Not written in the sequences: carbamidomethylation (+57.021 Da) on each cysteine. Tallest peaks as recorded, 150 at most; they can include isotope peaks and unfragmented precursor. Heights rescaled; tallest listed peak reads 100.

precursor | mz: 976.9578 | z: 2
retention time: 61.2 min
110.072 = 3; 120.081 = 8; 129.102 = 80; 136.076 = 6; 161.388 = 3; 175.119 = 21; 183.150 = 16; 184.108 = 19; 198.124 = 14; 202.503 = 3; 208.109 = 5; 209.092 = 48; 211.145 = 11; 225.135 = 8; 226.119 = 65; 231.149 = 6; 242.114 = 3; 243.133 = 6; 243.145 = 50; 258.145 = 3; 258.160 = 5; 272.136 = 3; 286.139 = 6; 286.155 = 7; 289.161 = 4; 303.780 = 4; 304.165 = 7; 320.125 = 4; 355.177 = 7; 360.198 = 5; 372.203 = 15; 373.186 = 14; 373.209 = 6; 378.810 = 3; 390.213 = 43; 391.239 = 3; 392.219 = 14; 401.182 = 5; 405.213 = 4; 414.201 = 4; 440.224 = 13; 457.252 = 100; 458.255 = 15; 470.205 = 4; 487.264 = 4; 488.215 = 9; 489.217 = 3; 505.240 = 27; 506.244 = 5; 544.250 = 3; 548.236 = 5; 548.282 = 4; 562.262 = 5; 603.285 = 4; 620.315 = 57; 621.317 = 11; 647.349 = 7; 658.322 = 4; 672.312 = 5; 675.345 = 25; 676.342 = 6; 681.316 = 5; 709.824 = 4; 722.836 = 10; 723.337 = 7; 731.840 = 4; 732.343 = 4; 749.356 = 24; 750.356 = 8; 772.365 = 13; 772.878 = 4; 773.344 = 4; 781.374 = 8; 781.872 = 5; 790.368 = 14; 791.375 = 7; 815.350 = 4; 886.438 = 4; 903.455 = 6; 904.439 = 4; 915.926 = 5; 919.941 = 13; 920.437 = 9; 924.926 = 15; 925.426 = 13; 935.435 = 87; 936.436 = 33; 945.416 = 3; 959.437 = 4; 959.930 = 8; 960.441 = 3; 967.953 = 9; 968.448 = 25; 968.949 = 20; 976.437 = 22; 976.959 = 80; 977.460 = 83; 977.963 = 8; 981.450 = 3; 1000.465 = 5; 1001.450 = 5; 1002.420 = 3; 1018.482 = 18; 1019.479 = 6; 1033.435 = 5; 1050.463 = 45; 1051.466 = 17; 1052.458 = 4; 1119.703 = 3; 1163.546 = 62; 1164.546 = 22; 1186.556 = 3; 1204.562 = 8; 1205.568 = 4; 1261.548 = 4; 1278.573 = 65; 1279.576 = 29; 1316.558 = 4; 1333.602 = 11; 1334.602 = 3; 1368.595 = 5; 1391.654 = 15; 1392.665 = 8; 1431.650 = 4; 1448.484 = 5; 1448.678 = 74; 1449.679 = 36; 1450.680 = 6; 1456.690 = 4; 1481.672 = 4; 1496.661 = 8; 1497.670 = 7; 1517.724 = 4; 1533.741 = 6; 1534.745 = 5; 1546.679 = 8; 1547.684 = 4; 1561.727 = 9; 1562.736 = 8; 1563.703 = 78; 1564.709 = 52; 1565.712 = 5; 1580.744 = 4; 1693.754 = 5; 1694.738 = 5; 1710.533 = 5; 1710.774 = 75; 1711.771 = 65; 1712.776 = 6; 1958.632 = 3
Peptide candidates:
1. NKFDGLDLDWEYPANR	99%
Molecular formula: C88H125N23O28
Calculated monoisotopic mass: 1951.9064 Da
Error: -2.8 ppm
Intensity explained: 77%
Neutral mass: 1951.901 Da
Residues the ladder does not order: none
Peak identities: 120.081 F immonium | 136.076 Y immonium | 175.119 y1 | 225.135 b2-H2O | 226.119 b2-NH3 | 243.145 b2 | 272.136 y2-NH3 | 286.139 int DGL | 289.161 y2 | 320.125 int FDG | 360.198 y3 | 372.203 b3-H2O | 373.186 b3-NH3 | 373.209 b3-H2O+i | 390.213 b3 | 440.224 y4-NH3 | 457.252 y4 | 458.255 y4+i | 488.215 b4-NH3 | 489.217 b4-NH3+i | 505.240 b4 | 506.244 b4+i | 544.250 b5-H2O | 562.262 b5 | 603.285 y5-NH3 | 620.315 y5 | 621.317 y5+i | 647.349 a6 | 658.322 b6-NH3 | 675.345 b6 | 676.342 b6+i | 749.356 y6 | 750.356 y6+i | 772.365 b7-H2O | 773.344 b7-NH3 | 790.368 b7 | 791.375 b7+i | 886.438 b8-NH3 | 903.455 b8 | 919.941 y15²⁺ | 920.437 y15²⁺+i | 935.435 y7 | 936.436 y7+i | 967.953 precursor-H2O²⁺ | 968.448 precursor-NH3²⁺ | 968.949 precursor-NH3²⁺+i | 976.959 precursor²⁺ | 977.460 precursor²⁺+i | 977.963 precursor²⁺+2i | 1000.465 b9-H2O | 1001.450 b9-NH3 | 1018.482 b9 | 1019.479 b9+i | 1033.435 y8-NH3 | 1050.463 y8 | 1051.466 y8+i | 1163.546 y9 | 1164.546 y9+i | 1186.556 b10-H2O | 1204.562 b10 | 1205.568 b10+i | 1261.548 y10-NH3 | 1278.573 y10 | 1279.576 y10+i | 1333.602 b11 | 1334.602 b11+i | 1391.654 y11 | 1392.665 y11+i | 1431.650 y12-NH3 | 1448.678 y12 | 1449.679 y12+i | 1450.680 y12+2i | 1496.661 b12 | 1497.670 b12+i | 1546.679 y13-NH3 | 1547.684 y13-NH3+i | 1563.703 y13 | 1564.709 y13+i | 1565.712 y13+2i | 1693.754 y14-NH3 | 1710.774 y14 | 1711.771 y14+i | 1712.776 y14+2i

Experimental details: Digest: trypsin. Spectra were acquired on Q Exactive HF.